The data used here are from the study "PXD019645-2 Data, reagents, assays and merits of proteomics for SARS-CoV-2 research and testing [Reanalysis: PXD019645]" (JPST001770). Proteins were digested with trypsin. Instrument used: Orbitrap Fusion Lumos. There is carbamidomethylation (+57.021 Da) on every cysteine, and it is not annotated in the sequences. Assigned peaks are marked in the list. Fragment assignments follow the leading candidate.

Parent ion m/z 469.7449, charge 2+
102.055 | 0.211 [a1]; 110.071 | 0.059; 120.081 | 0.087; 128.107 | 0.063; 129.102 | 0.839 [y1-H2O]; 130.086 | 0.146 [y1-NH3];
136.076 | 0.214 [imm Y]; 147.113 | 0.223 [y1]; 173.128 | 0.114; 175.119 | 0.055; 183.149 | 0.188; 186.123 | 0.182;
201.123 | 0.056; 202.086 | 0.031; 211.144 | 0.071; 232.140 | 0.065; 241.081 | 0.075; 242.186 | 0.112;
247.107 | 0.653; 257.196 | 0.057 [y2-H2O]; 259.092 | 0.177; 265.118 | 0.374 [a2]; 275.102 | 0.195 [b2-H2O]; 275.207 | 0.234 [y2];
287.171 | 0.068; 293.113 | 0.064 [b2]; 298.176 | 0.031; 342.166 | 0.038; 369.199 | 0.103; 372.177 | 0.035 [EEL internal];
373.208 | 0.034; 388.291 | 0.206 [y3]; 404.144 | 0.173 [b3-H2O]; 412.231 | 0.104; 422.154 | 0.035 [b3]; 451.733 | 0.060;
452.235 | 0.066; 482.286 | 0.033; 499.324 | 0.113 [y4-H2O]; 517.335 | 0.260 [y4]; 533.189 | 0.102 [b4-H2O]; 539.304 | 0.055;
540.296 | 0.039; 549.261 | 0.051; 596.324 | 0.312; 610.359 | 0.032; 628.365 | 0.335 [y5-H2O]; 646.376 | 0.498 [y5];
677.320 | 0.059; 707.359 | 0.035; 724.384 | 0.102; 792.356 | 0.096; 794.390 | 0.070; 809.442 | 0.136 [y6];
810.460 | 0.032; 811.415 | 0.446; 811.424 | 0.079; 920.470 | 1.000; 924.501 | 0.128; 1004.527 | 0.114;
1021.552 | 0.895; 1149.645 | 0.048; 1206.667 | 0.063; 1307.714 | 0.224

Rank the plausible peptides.
EYEELKK
Probability: 99%

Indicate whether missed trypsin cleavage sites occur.
Yes, 1: after K6.

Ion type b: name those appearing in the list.
b2 and b3.

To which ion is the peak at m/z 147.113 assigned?
For m/z 147.113, the assignment is y1: the last residue (K), charge 1+.